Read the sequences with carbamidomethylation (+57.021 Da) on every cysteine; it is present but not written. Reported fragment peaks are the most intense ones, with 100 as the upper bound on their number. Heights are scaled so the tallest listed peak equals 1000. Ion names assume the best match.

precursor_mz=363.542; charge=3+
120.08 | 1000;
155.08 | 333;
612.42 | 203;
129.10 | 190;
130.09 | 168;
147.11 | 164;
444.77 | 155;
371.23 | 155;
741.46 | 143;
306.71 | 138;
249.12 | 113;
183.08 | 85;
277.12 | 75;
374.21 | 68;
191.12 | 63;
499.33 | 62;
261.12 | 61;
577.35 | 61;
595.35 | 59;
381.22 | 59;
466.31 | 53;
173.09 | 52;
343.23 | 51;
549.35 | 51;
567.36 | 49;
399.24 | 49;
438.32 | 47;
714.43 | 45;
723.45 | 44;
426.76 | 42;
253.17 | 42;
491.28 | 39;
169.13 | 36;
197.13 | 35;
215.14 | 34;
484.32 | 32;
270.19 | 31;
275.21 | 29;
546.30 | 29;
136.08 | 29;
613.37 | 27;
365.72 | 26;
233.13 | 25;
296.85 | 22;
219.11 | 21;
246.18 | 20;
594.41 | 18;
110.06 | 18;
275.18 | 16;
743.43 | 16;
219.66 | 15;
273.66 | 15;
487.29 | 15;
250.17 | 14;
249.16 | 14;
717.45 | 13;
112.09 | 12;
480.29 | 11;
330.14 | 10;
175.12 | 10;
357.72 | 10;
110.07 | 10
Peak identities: 112.09 immonium R-NH3, 120.08 immonium F, 129.10 y1-H2O, 130.09 y1-NH3, 147.11 y1, 169.13 int. PV-CO, 173.09 a2, 183.08 b2-H2O, 191.12 int. AF-CO, 197.13 int. PV, 219.11 int. AF, 246.18 y2, 249.12 int. FE-CO, 250.17 y4++, 270.19 int. LR, 277.12 int. FE, 296.85 y7+++, 306.71 y5++, 330.14 b3-H2O, 343.23 y3, 371.23 y6++, 381.22 int. ELR-H2O, 399.24 int. ELR, 444.77 y7++, 466.31 int. LRPV, 480.29 y8++, 499.33 y4, 546.30 int. FELR, 612.42 y5, 723.45 y6-H2O, 741.46 y6
Peptide candidates:
1) EAFELRPVK, confident, 99%
Formula: C50H81N13O14; Calculated monoisotopic mass: 1087.6026 Da; Explained intensity: 72%; Order taken from the database: none

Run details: The peptides result from digestion with trypsin. These are HCD spectra acquired on Orbitrap Exploris 480.